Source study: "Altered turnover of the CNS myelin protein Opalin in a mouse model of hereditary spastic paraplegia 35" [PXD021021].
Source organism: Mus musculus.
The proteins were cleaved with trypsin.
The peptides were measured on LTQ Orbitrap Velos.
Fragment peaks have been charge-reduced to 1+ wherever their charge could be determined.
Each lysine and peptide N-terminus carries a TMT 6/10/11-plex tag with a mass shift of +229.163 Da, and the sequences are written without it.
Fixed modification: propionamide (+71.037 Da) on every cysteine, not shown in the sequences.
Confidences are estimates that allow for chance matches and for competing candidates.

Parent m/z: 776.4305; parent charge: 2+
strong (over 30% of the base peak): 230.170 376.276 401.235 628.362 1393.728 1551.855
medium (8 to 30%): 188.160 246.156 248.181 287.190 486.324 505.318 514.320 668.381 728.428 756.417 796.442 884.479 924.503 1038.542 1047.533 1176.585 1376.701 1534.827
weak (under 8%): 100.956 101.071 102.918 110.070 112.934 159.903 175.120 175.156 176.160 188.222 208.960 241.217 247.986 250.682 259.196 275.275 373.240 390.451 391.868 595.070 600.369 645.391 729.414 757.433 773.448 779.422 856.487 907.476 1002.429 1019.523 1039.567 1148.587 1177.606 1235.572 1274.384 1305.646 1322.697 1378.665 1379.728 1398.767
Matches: {"GNLNQQYEK": 0.99}
PTMs: only the fixed ones
Molecular formula: C62[13C]8H112N16[15N]2O21
Precursor error: +0.4 ppm
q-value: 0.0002
Protein: Dystonin (Dst, Q91ZU6)
Location: 3770-3778
Protein's organism: Mus musculus
Ion assignments: imm Q 101.071, tag ion 230.170, a1 259.196, b1 287.190, a2 373.240, y1 376.276, b2 401.235, a3 486.324, y2 505.318, b3 514.320, a4 600.369, b4 628.362, y3 668.381, a5 728.428, b5 756.417, y4-NH3 779.422, y4 796.442, a6 856.487, b6 884.479, y5-NH3 907.476, y5 924.503, y6 1038.542, b7 1047.533, a8 1148.587, b8 1176.585, precursor 1551.855